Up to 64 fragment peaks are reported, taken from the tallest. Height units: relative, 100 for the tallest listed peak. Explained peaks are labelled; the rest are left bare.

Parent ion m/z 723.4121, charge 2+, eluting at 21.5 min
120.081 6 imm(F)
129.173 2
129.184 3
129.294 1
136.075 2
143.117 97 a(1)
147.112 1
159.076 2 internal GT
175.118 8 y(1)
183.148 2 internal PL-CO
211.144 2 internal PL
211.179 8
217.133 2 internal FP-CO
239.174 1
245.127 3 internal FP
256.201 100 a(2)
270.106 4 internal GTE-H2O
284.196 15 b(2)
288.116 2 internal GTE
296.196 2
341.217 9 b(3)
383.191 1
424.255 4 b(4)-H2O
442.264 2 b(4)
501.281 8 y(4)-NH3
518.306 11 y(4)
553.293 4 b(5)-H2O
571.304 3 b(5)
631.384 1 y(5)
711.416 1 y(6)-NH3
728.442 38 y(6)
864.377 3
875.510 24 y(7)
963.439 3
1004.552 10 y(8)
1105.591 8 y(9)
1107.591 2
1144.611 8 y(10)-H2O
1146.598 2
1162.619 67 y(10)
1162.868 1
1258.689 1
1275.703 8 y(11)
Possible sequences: {"(+57.02)-LIGTEFPLPFVR": "80%", "something else": "20%"}
Precursor neutral mass: 1444.810 Da

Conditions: The study covers Dictyostelium discoideum and Salmonella enterica subsp. enterica serovar Typhimurium str. 14028S. Vacuole-enriched fractions run on NuPAGE 4-12% gel, each lane cut into 10 slices, reduced, alkylated, in-gel trypsin digestion, C18 desalting; nano-LC (EASY-nLC 1000, 15 cm C18, 30 min gradient) on Q Exactive Plus, DDA top-10 HCD. Experimental condition: fraction: gel slice 6. The protease used was trypsin. Precursors were fragmented using HCD.